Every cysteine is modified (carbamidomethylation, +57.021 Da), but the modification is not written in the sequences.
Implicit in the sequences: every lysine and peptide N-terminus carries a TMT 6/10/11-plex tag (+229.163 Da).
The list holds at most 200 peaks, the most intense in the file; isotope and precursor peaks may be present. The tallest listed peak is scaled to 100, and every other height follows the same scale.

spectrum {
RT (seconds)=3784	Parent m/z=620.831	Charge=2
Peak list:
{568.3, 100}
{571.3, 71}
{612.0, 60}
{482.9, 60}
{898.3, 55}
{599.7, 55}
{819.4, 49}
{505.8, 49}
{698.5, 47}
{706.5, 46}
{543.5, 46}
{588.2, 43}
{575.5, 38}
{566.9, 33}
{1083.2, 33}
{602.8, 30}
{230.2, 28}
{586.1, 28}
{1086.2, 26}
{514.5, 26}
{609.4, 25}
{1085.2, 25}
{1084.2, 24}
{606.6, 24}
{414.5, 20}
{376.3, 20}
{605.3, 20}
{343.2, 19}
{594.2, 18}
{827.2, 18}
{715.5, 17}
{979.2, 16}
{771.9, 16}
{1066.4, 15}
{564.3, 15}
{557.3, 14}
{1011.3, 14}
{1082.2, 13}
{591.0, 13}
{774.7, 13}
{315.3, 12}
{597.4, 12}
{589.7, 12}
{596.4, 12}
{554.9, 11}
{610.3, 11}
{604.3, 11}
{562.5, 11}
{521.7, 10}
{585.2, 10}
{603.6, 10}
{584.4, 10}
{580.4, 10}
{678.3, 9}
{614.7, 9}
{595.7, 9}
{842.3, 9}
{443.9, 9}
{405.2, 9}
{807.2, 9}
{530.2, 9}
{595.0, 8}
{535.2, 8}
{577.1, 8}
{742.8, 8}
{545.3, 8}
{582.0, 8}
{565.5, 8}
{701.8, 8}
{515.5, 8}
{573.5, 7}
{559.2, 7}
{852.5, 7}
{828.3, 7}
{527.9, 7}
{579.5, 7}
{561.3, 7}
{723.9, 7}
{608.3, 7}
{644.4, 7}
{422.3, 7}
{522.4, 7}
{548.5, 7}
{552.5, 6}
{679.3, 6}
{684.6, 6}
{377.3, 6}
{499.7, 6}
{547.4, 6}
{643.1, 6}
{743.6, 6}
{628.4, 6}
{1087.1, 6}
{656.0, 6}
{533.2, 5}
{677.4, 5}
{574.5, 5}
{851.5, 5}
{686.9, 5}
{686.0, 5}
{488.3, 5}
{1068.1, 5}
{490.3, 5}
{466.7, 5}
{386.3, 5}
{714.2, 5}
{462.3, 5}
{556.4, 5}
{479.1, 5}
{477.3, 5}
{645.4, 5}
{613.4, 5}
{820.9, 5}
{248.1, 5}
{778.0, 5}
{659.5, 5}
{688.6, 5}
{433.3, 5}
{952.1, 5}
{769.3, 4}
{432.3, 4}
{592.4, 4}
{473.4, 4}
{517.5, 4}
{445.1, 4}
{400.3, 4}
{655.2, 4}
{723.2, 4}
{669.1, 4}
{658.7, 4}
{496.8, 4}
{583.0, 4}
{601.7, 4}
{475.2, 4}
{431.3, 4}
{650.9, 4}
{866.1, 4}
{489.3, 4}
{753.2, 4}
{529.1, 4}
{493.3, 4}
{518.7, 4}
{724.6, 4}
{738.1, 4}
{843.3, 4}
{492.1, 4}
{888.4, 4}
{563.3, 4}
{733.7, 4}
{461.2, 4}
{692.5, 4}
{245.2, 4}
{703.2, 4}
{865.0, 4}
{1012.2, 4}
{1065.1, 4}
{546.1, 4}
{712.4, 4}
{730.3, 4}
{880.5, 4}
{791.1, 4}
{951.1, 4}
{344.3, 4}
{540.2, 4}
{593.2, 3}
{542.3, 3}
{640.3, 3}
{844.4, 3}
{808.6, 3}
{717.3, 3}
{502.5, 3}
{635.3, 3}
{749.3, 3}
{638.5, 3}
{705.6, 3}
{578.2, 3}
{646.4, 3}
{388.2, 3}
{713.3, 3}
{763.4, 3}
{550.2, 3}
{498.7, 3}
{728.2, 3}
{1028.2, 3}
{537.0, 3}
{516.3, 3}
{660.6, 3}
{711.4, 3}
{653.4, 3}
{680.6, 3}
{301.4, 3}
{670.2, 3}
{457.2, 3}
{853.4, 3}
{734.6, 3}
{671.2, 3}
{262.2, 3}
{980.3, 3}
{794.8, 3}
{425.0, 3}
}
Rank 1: LAEYICSR
ID confidence: confident
Competing matches: none found
Modifications: only the fixed ones; Formula: C51[13C]4H90N13[15N]O16S; Calculated mass: 1239.6484 Da; Bonds covered: 7 of 7; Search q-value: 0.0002; Species: Homo sapiens; Observed mass: 1239.647 Da; Order not shown by the fragments: none
Peak annotations: 262.2 is y2, 315.3 is a1, 343.2 is b1, 414.5 is b2, 422.3 is y3, 535.2 is y4, 543.5 is b3, 612.0 is precursor-18^2, 698.5 is y5, 706.5 is b4, 819.4 is b5, 898.3 is y7, 1066.4 is b7

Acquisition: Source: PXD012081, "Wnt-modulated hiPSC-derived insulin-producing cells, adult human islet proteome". organism=Homo sapiens. Conditions of this sample: run type: fraction series; material: hiPSC-derived pancreatic endocrine cells and adult pancreatic islets (mixed in TMT pool); extract: basic pH reversed-phase peptide fraction. The digest was prepared with trypsin. For these measurements the instrument was Orbitrap Fusion and fragmentation was done by CID. Fragment masses are of low resolution, good to about 0.5 m/z.